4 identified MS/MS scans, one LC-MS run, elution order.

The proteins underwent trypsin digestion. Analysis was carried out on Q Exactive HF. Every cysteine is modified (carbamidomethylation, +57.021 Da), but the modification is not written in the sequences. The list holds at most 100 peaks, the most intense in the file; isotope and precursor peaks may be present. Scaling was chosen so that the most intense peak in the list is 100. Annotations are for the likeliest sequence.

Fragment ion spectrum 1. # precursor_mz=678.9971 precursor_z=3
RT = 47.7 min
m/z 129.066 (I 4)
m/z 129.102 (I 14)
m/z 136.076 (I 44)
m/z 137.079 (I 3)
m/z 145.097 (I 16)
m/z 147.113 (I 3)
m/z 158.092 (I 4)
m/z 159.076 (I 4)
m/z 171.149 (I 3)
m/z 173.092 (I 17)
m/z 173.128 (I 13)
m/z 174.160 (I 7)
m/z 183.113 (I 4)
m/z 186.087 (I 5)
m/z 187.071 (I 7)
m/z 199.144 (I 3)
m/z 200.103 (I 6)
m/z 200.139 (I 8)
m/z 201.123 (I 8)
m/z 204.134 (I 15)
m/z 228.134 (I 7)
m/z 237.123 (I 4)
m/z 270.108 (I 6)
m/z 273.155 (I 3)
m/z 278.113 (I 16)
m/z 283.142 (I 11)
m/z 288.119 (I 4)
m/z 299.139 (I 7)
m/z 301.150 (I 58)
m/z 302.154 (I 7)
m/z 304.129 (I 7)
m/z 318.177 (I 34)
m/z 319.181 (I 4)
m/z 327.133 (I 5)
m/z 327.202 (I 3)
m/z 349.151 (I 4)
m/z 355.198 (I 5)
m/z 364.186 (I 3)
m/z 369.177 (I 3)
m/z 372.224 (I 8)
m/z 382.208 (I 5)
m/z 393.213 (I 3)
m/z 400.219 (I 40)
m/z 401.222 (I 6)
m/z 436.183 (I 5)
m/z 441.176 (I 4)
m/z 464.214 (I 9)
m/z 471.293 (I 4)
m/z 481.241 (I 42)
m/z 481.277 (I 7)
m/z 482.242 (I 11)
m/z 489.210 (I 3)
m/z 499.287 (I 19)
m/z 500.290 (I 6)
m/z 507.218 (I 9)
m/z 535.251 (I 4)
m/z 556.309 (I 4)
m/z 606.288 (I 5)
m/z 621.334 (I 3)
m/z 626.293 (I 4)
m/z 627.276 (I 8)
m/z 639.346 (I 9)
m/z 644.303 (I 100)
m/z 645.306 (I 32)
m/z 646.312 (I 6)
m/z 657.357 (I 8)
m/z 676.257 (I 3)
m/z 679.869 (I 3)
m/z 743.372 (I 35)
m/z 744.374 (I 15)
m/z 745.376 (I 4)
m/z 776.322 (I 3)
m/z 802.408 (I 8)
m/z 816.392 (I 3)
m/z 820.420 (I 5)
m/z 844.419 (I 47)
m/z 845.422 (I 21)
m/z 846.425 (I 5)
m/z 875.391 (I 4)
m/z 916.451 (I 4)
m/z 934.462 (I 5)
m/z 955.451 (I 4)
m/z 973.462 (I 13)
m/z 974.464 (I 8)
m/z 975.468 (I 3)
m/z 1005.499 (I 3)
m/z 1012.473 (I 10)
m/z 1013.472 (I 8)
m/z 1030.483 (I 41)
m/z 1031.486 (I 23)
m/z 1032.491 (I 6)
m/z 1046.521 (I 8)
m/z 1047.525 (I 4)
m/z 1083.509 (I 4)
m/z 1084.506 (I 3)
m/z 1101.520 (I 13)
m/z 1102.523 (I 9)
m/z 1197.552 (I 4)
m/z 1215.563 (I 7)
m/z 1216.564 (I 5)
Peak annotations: 147.11 [y1]; 204.13 [y2]; 318.18 [y3]; 481.24 [y4]; 644.30 [y5]; 743.37 [y6]; 844.42 [y7]; 973.46 [y8]; 1030.48 [y9]; 1101.52 [y10]; 1215.56 [y11]; 173.09 [b2]; 301.15 [b3]; 400.22 [b4]; 499.29 [b5]; 556.31 [b6]; 657.36 [b7]; 820.42 [b8]; 934.46 [b9]; 1005.50 [b10]; 129.10 [y1-H2O]; 464.21 [y4-NH3]; 627.28 [y5-NH3]; 955.45 [y8-H2O]; 1012.47 [y9-H2O]; 1083.51 [y10-H2O]; 1197.55 [y11-H2O]; 283.14 [b3-H2O]; 382.21 [b4-H2O]; 481.28 [b5-H2O]; 639.35 [b7-H2O]; 802.41 [b8-H2O]; 916.45 [b9-H2O]; 145.10 [a2]; 273.16 [a3]; 372.22 [a4]; 471.29 [a5]; 129.07 [int AG]; 158.09 [int NA-CO]; 159.08 [int GT]; 171.15 [int VV-CO]; 173.13 [int TV-CO]; 183.11 [int TV-H2O]; 186.09 [int NA]; 187.07 [int GE]; 199.14 [int VV]; 200.10 [int AQ]; 200.14 [int QV-CO]; 201.12 [int TV]; 228.13 [int QV]; 270.11 [int GET-H2O]; 278.11 [int YN]; 288.12 [int GET]; 299.14 [int YY-CO]; 327.13 [int YY]; 327.20 [int QVV]; 349.15 [int YNA]; 364.19 [int TVY]; 436.18 [int GTYN]; 441.18 [int YYN]; 136.08 [Imm-Y]; 137.08 [Imm-Y M+1]; 302.15 [b3 M+1]; 319.18 [y3 M+1]; 401.22 [b4 M+1]; 482.24 [y4 M+1]; 500.29 [b5 M+1]; 645.31 [y5 M+1]; 646.31 [y5 M+2]; 744.37 [y6 M+1]; 745.38 [y6 M+2]; 845.42 [y7 M+1]; 846.43 [y7 M+2]; 974.46 [y8 M+1]; 975.47 [y8 M+2]; 1013.47 [y9-H2O M+1]; 1031.49 [y9 M+1]; 1032.49 [y9 M+2]; 1084.51 [y10-H2O M+1]; 1102.52 [y10 M+1]; 1216.56 [y11 M+1]
Proposed peptide: TAQVVGTYNAGETVYYNGK - very strong, 99%
Monoisotopic mass: 2033.9694 Da
Precursor mass error: +0.0 ppm
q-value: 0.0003

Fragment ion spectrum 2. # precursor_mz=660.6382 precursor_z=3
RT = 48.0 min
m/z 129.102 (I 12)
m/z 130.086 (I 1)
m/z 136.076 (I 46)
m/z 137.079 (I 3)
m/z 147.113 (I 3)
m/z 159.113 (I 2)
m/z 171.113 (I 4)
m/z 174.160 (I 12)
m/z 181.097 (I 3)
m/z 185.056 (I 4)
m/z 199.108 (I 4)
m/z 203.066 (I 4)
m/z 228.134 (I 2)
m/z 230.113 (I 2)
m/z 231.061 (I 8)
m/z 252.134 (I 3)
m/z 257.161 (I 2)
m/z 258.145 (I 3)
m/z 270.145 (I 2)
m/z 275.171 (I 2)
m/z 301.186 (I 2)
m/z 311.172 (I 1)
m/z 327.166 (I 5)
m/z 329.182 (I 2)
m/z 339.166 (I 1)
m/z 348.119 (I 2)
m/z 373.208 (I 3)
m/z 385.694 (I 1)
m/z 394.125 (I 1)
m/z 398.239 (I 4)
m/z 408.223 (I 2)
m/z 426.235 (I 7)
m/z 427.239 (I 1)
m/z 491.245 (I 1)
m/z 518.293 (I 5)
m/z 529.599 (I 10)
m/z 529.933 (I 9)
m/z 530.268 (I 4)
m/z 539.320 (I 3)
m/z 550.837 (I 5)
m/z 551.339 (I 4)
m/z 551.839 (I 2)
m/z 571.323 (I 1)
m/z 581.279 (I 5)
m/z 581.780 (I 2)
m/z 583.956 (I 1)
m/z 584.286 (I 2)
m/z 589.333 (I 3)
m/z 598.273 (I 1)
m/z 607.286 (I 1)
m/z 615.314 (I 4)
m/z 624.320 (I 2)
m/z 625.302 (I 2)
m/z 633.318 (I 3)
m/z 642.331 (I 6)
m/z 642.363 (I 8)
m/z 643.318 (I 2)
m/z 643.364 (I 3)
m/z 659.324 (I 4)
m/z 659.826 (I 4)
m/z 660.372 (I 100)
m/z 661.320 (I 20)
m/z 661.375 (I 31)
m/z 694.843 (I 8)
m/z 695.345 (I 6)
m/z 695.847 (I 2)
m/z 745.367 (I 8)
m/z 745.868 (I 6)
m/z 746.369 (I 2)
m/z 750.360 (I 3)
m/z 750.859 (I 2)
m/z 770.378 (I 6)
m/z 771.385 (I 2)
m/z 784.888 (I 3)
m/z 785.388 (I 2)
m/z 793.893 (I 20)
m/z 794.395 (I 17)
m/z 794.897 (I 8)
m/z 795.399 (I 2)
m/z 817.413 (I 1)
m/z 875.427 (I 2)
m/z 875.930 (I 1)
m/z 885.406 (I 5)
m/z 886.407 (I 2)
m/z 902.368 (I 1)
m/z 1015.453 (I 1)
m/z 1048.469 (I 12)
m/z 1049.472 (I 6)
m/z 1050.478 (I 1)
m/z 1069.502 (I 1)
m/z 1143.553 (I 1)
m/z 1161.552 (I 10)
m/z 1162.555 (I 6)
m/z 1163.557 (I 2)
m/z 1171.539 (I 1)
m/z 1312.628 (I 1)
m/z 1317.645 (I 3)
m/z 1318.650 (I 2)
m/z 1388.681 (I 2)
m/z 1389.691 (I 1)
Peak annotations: 147.11 [y1]; 275.17 [y2]; 518.29 [y5]; 633.32 [y6]; 770.38 [y7]; 385.69 [y7^2]; 885.41 [y8]; 1048.47 [y9]; 1161.55 [y10]; 581.28 [y10^2]; 1317.65 [y12]; 1388.68 [y13]; 694.84 [y13^2]; 745.37 [y14^2]; 793.89 [y15^2]; 529.60 [y15^3]; 875.43 [y16^2]; 583.96 [y16^3]; 231.06 [b2]; 394.13 [b3]; 129.10 [y1-H2O]; 130.09 [y1-NH3]; 257.16 [y2-H2O]; 258.15 [y2-NH3]; 615.31 [y6-H2O]; 784.89 [y15-H2O^2]; 203.07 [a2]; 171.11 [int PT-CO]; 181.10 [int PT-H2O]; 199.11 [int PT]; 228.13 [int VQ]; 230.11 [int TAG]; 252.13 [int PTA-H2O]; 270.15 [int PTA]; 327.17 [int PTAG]; 329.18 [int TAGV]; 426.24 [int PTAGV]; 539.32 [int PTAGVI]; 136.08 [Imm-Y]; 137.08 [Imm-Y M+1]; 427.24 [int PTAGV M+1]; 529.93 [y15^3 M+1]; 530.27 [y15^3 M+2]; 581.78 [y10^2 M+1]; 695.35 [y13^2 M+1]; 695.85 [y13^2 M+2]; 745.87 [y14^2 M+1]; 746.37 [y14^2 M+2]; 771.39 [y7 M+1]; 785.39 [y15-H2O^2 M+1]; 794.40 [y15^2 M+1]; 794.90 [y15^2 M+2]; 795.40 [y15^2 M+3]; 875.93 [y16^2 M+1]; 886.41 [y8 M+1]; 1049.47 [y9 M+1]; 1050.48 [y9 M+2]; 1162.56 [y10 M+1]; 1163.56 [y10 M+2]; 1318.65 [y12 M+1]; 1389.69 [y13 M+1]
Proposed peptide: DDYPTAGVIYDHDGSVQK - very strong, 99%
Monoisotopic mass: 1978.8908 Da
Precursor mass error: +1.0 ppm
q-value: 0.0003

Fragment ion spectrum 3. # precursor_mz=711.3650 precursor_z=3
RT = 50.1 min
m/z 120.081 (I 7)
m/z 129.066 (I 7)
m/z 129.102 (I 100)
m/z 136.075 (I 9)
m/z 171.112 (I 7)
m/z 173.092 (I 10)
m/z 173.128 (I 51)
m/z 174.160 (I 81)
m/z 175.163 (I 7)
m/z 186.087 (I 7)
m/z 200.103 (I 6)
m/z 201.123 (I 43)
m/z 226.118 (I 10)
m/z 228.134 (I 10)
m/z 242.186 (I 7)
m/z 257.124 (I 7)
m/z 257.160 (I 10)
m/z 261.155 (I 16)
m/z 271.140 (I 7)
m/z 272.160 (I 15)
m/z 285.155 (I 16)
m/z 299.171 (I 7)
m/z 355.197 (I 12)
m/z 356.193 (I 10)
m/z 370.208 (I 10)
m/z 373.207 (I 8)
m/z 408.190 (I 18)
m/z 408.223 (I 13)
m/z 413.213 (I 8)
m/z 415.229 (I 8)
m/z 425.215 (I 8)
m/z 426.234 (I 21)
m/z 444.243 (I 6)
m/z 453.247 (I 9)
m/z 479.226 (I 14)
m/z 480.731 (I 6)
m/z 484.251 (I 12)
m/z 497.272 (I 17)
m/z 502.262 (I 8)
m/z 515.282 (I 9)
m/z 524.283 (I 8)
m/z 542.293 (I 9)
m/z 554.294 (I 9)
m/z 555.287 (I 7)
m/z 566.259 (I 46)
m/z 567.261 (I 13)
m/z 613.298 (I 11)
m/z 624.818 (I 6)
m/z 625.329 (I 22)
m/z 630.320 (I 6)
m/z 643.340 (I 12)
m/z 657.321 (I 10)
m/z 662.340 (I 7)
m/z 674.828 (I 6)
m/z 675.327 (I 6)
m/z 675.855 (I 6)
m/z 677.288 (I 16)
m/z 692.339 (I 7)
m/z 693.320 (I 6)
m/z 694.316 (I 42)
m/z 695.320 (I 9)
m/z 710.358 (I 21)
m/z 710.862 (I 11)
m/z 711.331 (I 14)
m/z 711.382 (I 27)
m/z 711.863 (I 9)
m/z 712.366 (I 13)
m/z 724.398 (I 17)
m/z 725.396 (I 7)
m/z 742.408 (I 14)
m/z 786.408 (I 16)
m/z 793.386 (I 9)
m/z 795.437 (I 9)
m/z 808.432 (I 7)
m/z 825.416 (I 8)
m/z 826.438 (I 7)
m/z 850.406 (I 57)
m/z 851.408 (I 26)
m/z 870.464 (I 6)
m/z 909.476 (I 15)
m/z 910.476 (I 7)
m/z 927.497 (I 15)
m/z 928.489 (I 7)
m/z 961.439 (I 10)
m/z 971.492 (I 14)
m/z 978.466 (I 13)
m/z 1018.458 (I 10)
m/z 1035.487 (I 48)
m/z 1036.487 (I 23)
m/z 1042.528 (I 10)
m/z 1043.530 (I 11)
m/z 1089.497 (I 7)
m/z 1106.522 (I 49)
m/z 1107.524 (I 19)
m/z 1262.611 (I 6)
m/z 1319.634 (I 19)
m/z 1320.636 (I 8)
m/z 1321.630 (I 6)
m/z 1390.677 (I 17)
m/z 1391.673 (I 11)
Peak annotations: 261.16 [y2]; 408.19 [y3]; 479.23 [y4]; 566.26 [y5]; 694.32 [y6]; 793.39 [y7]; 850.41 [y8]; 978.47 [y9]; 1035.49 [y10]; 1106.52 [y11]; 1262.61 [y13]; 1319.63 [y14]; 1390.68 [y15]; 201.12 [b2]; 272.16 [b3]; 373.21 [b4]; 444.24 [b5]; 515.28 [b6]; 643.34 [b8]; 742.41 [b9]; 870.46 [b11]; 129.10 [y1-H2O]; 415.23 [y4-CH4SO]; 502.26 [y5-CH4SO]; 630.32 [y6-CH4SO]; 677.29 [y6-NH3]; 786.41 [y8-CH4SO]; 961.44 [y9-NH3]; 480.73 [y9-H2O^2]; 971.49 [y10-CH4SO]; 1018.46 [y10-NH3]; 1042.53 [y11-CH4SO]; 1089.50 [y11-NH3]; 355.20 [b4-H2O]; 426.23 [b5-H2O]; 497.27 [b6-H2O]; 554.29 [b7-H2O]; 625.33 [b8-H2O]; 724.40 [b9-H2O]; 795.44 [b10-H2O]; 909.48 [b12-H2O]; 173.13 [a2]; 129.07 [int AG]; 171.11 [int AV]; 173.09 [int AT]; 186.09 [int GQ]; 200.10 [int AAG]; 228.13 [int VQ]; 257.12 [int AGQ]; 271.14 [int AAGA]; 285.16 [int QGV]; 299.17 [int AGAV]; 356.19 [int VAGQ]; 413.21 [int QGVQ]; 567.26 [y5 M+1]; 695.32 [y6 M+1]; 725.40 [b9-H2O M+1]; 851.41 [y8 M+1]; 910.48 [b12-H2O M+1]; 1036.49 [y10 M+1]; 1043.53 [y11-CH4SO M+1]; 1107.52 [y11 M+1]; 1320.64 [y14 M+1]; 1321.63 [y14 M+2]; 1391.67 [y15 M+1]
Proposed peptide: SLATAAGAVAGGVAGQGVQSAM[Oxidation]NK - very strong, 99%
Monoisotopic mass: 2131.0692 Da
Precursor mass error: +1.9 ppm
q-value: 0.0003

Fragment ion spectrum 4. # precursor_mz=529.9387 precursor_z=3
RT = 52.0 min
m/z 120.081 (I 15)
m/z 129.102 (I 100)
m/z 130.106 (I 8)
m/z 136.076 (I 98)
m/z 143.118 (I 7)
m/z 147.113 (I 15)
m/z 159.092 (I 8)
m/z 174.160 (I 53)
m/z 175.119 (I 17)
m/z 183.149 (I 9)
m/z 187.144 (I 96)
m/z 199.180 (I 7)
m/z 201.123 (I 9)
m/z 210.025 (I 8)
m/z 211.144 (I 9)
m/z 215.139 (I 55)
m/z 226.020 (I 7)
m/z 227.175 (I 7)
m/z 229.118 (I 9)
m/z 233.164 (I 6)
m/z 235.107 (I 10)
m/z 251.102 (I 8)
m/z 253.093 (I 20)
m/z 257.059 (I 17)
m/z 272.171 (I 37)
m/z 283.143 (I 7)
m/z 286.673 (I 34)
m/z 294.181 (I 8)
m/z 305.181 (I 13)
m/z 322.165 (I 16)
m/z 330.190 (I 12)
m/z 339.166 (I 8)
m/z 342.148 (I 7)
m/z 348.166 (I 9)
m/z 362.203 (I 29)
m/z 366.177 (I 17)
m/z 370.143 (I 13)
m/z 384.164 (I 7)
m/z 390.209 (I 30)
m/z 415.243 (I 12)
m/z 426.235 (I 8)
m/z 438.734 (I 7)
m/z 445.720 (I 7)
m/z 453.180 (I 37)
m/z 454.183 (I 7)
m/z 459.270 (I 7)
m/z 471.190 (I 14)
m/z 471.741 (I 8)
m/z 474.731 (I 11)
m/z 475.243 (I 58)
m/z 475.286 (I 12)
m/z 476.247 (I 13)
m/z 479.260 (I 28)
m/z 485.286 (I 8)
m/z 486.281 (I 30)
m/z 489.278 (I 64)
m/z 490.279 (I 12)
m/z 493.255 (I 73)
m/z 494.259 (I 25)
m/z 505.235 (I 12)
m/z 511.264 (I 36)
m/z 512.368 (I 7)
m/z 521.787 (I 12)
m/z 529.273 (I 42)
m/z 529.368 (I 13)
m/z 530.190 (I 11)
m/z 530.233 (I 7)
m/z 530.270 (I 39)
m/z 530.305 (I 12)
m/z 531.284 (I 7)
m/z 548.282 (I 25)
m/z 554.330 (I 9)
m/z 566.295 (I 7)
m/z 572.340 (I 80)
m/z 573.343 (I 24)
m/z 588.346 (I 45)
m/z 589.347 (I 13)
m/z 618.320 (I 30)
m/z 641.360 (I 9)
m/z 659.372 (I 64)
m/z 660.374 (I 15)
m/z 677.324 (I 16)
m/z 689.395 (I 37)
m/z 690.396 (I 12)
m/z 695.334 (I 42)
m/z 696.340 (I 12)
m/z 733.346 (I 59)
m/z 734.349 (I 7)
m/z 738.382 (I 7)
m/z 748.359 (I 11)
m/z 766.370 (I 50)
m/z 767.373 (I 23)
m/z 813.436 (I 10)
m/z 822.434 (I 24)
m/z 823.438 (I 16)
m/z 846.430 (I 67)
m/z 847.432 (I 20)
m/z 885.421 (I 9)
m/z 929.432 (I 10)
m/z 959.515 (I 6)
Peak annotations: 147.11 [y1]; 305.18 [y3]; 362.20 [y4]; 475.29 [y5]; 572.34 [y6]; 286.67 [y6^2]; 659.37 [y7]; 330.19 [y7^2]; 822.43 [y8]; 253.09 [b2]; 366.18 [b3]; 479.26 [b4]; 566.30 [b5]; 695.33 [b6]; 766.37 [b7]; 929.43 [b8]; 129.10 [y1-H2O]; 554.33 [y6-H2O]; 641.36 [y7-H2O]; 548.28 [b5-H2O]; 677.32 [b6-H2O]; 339.17 [b6-H2O^2]; 748.36 [b7-H2O]; 738.38 [a7]; 426.24 [int PLGTG]; 136.08 [Imm-Y]; 130.11 [y1-H2O M+1]; 573.34 [y6 M+1]; 660.37 [y7 M+1]; 696.34 [b6 M+1]; 767.37 [b7 M+1]; 823.44 [y8 M+1]
Proposed peptide: HDILSEAYSPLGTGK - very strong, 99%
Monoisotopic mass: 1586.7940 Da
Precursor mass error: +0.1 ppm
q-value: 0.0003